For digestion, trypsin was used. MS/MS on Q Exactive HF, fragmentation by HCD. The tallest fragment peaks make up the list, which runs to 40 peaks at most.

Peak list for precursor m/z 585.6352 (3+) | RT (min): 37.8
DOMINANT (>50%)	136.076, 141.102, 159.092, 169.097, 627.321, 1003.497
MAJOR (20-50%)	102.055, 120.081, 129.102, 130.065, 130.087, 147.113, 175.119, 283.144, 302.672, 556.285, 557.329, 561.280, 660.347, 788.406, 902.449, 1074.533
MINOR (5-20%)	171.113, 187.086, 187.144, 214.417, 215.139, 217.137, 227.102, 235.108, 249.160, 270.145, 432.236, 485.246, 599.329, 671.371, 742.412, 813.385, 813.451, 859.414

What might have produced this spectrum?
RAEQAAWEAANPELAK, very high, 99%

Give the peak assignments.
- Imm-E, 102.055
- y1-18, 129.102
- y1-17, 130.087
- y1, 147.113
- Imm-W, 159.092
- b4, 485.246
- b5, 556.285
- y5, 557.329
- a6, 599.329
- b6, 627.321
- y6, 671.371
- y7, 742.412
- y8, 813.451

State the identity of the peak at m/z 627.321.
At m/z 627.321 the ion is b6, which denotes the first 6 residues (RAEQAA), charge 1+.

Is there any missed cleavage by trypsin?
1, after R1.

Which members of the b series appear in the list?
b4, b5 and b6.